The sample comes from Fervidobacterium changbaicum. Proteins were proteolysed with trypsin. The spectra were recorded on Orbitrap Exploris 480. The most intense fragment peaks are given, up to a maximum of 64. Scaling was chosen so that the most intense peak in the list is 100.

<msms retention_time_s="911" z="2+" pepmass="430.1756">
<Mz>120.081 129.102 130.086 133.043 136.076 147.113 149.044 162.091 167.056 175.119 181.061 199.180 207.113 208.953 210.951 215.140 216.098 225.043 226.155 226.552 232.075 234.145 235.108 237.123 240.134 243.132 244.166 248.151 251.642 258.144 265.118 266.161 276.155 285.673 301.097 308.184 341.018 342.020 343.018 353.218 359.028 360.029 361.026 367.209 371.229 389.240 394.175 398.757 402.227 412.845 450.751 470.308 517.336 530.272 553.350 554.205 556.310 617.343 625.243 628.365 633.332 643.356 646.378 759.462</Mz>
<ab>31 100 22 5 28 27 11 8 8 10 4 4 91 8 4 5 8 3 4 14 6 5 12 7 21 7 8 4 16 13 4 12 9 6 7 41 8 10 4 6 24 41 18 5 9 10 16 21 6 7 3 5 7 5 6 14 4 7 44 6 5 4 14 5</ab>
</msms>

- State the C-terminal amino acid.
  Lysine, written K.

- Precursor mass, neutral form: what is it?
  Multiplying (m/z − 1.00728) by 2 gives a neutral mass of 858.337 Da.

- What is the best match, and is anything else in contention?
  SFAC[+57.0215]C[+57.0215]SK (98%)

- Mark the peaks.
  * 120.08 = imm. F
* 129.10 = y1-H2O
* 130.09 = y1-NH3
* 133.04 = imm. C(cam)
* 147.11 = y1
* 207.11 = a2
* 234.15 = y2
* 235.11 = b2
* 394.18 = y3
* 554.21 = y4
* 625.24 = y5